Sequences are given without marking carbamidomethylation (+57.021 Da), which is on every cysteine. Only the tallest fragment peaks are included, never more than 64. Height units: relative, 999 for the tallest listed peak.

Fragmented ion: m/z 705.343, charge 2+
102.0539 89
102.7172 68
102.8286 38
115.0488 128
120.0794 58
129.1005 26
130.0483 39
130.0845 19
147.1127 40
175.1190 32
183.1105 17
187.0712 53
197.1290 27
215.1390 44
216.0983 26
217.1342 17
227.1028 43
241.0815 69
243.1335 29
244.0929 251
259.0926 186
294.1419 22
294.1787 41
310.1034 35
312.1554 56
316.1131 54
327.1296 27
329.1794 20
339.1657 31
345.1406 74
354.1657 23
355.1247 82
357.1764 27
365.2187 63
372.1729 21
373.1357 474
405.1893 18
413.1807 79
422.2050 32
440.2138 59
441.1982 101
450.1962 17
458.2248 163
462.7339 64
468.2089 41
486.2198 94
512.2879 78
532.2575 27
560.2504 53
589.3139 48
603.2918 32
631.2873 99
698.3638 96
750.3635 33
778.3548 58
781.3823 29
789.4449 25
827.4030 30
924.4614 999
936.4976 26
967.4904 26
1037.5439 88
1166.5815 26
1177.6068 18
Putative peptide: GGEEIPEWFAFK - 0.99
Backbone bonds with an ion: 10 of 11
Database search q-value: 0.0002
Residues the ladder does not order: none
Peak annotations: 147.1127 (y1 +K), 294.1787 (y2 +F), 365.2187 (y3 +A), 512.2879 (y4 +F), 698.3638 (y5 +W), 827.4030 (y6 +E), 924.4614 (y7 +P), 462.7339 (y7++), 1037.5439 (y8 +I), 1166.5815 (y9 +E), 115.0488 (b2 +GG), 244.0929 (b3 +E), 373.1357 (b4 +E), 486.2198 (b5 +I), 129.1005 (y1-H2O), 130.0845 (y1-NH3), 355.1247 (b4-H2O), 468.2089 (b5-H2O), 216.0983 (a3), 345.1406 (a4), 458.2248 (a5), 187.0712 (int. GE), 215.1390 (int. EI-CO), 227.1028 (int. PE), 241.0815 (int. EE-H2O), 243.1335 (int. EI), 259.0926 (int. EE), 316.1131 (int. GEE), 405.1893 (int. WFA), 413.1807 (int. PEW), 560.2504 (int. PEWF), 631.2873 (int. PEWFA), 778.3548 (int. PEWFAF), 102.0539 (immonium E), 120.0794 (immonium F)

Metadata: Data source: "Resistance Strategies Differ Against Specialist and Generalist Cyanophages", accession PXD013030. The sample: organism: Synechococcus; treatment: cyanophage infection. Protein digestion was performed with trypsin. Note that the data were acquired on Q Exactive with HCD fragmentation.